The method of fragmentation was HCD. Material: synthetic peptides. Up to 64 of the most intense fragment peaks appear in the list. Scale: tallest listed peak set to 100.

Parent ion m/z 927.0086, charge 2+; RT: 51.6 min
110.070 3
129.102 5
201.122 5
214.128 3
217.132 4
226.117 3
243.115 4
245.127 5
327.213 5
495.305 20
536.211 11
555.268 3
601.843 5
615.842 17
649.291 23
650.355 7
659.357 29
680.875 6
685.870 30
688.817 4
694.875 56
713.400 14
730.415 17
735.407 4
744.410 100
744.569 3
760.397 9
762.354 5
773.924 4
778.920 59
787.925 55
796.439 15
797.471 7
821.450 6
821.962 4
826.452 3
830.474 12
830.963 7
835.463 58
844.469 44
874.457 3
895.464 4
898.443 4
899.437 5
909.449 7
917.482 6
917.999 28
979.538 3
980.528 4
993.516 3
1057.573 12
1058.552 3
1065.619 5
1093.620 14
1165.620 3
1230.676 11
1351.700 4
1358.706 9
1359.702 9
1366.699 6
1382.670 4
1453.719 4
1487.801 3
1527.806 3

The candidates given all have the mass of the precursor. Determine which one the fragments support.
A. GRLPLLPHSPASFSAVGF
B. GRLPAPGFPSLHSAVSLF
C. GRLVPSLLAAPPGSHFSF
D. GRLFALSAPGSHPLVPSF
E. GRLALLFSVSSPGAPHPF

Chosen: B (GRLPAPGFPSLHSAVSLF).

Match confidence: very strong, 99%
Peak labels: b(15)(2+) = 744.41, b(16)-H2O(2+) = 778.92, b(17)-H2O(2+) = 835.46, b(14)(2+) = 694.88, b(16)(2+) = 787.93, b(17)(2+) = 844.47, b(14)-H2O(2+) = 685.87, b(13)(2+) = 659.36, precursor-H2O(2+) = 918.00, b(5) = 495.31, b(12)(2+) = 615.84, b(8) = 796.44, b(11) = 1093.62, y(10) = 1057.57, b(12) = 1230.68, y(7) = 760.40, y(13) 13C = 1359.70, y(13) = 1358.71, b(13)-H2O(2+) = 650.36, int FP = 245.13, int SL = 201.12, b(3) = 327.21, a(11) = 1065.62, b(10) = 980.53, b(15)-H2O(2+) = 735.41, int FP-CO = 217.13, imm H = 110.07, b(2) = 214.13, b(15) = 1487.80, int APG = 226.12